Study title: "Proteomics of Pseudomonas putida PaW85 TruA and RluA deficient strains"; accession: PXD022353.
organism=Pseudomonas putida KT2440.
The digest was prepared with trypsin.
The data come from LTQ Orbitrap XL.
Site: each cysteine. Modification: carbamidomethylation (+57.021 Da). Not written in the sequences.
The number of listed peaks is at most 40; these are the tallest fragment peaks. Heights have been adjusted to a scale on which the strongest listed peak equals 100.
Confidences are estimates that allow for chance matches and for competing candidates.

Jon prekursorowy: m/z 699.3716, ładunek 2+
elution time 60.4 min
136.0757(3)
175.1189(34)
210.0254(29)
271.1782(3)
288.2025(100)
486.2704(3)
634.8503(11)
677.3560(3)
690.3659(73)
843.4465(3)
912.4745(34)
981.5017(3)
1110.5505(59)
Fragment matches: 175.1189 = y(1), 271.1782 = y(2)-NH3, 288.2025 = y(2), 486.2704 = b(4), 634.8503 = y(11)²⁺, 690.3659 = precursor-H2O²⁺, 912.4745 = y(8), 981.5017 = b(9), 1110.5505 = b(10)
Interpretation: ETVRPAPTEELR
Match probability: 90%
Formula: C59H100N18O21
Calculated monoisotopic mass: 1396.7310 Da
Precursor mass error: -1.7 ppm
Organism: Pseudomonas putida
Observed mass: 1396.729 Da